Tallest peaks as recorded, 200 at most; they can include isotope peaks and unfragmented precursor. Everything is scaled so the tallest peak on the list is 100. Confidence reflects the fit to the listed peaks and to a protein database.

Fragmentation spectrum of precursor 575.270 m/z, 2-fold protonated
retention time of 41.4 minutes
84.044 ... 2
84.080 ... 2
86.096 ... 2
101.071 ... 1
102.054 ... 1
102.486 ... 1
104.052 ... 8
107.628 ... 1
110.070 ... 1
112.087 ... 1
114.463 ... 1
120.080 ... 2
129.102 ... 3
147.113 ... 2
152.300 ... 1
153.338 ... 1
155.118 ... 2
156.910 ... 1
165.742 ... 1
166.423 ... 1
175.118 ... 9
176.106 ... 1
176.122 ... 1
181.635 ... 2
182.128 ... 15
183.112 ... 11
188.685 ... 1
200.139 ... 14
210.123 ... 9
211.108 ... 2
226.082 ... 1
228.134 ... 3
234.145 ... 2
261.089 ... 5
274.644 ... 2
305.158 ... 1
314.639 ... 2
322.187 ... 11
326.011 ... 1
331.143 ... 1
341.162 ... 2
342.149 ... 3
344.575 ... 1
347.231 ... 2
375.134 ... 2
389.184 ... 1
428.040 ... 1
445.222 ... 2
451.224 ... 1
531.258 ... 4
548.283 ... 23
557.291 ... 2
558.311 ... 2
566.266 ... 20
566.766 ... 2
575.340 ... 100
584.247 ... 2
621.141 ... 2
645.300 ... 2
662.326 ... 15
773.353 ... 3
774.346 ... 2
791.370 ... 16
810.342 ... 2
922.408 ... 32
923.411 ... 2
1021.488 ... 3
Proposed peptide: QVMENPEFR
How sure: secure, 99%
Mods: none
Theoretical neutral mass: 1148.5284 Da
Matched intensity: 54%
Cleavages seen: 6 of 8
Peak assignments: y7 = 922.408, y4 = 548.283, prec-H2O²⁺ = 566.266, y6 = 791.370, y5 = 662.326, a2 = 200.139, y2 = 322.187, y1 = 175.118, b2-H2O = 210.123, imm(M) = 104.052, internal ME = 261.089, y4-NH3 = 531.258, b2 = 228.134, y6-H2O = 773.353, b3-NH3 = 342.149, prec-H2O²⁺ iso1 = 566.766, b2-NH3 = 211.108, y4²⁺ = 274.644, b7-H2O = 810.342, y7 iso1 = 923.411, y5-NH3 = 645.300, b3-H2O = 341.162, b5-H2O = 584.247, imm(F) = 120.080, y6-NH3 = 774.346, imm(E-H2O) = 84.044, internal MEN = 375.134, y2-NH3 = 305.158, y1 iso1 = 176.122, imm(E) = 102.054, a1 = 101.071, imm(R-NH3) = 112.087

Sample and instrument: The sample was prepared from Arabidopsis thaliana. Cleavage enzyme: trypsin. Measured on Orbitrap Fusion (HCD).